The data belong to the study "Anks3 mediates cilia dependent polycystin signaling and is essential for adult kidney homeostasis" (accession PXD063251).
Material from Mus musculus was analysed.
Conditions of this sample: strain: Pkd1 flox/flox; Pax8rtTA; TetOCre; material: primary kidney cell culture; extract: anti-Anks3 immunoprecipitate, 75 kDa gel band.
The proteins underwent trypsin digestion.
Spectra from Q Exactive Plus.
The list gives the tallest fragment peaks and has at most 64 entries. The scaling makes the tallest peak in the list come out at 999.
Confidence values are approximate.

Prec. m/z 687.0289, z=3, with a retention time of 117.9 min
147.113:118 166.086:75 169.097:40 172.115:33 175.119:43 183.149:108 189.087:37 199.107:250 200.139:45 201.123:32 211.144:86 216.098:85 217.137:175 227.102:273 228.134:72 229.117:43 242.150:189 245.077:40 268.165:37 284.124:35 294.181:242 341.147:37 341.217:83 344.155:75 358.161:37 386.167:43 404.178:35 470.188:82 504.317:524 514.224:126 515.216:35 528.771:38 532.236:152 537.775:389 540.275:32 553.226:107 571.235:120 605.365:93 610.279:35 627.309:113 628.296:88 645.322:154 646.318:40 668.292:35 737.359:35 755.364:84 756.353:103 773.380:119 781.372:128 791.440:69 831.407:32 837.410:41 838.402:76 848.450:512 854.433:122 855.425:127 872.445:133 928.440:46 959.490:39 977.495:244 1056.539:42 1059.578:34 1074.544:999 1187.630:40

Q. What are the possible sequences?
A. STNTQIQVLPEGGETPIFK (confidence 0.99)

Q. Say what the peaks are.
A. {"147.113": "y1", "183.149": "internal LP-CO", "189.087": "b2", "199.107": "internal TP", "200.139": "internal QV-CO", "211.144": "internal LP", "216.098": "internal TN", "227.102": "internal PE", "228.134": "internal QV", "242.150": "internal QI", "284.124": "internal PEG", "294.181": "y2", "341.147": "internal PEGG", "341.217": "internal IQV", "344.155": "internal NTQ", "386.167": "b4-H2O", "404.178": "b4", "470.188": "internal PEGGE", "504.317": "y4", "514.224": "b5-H2O", "515.216": "b5-NH3", "528.771": "y10-H2O(2+)", "532.236": "b5", "537.775": "y10(2+)", "571.235": "internal PEGGET", "605.365": "y5", "627.309": "b6-H2O", "628.296": "b6-NH3", "645.322": "b6", "755.364": "b7-H2O", "756.353": "b7-NH3", "773.380": "b7", "848.450": "y8", "854.433": "b8-H2O", "855.425": "b8-NH3", "872.445": "b8", "959.490": "y9-H2O", "977.495": "y9", "1056.539": "y10-H2O", "1074.544": "y10", "1187.630": "y11"}

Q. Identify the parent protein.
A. Scinderin (Scin, Q60604), residues 323 to 341.

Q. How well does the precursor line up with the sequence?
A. The calculated value is m/z 687.0284, and the resulting error is +0.7 ppm.

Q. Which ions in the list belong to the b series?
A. b2, b4, b5, b6, b7 and b8.

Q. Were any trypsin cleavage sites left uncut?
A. Missed cleavages: none.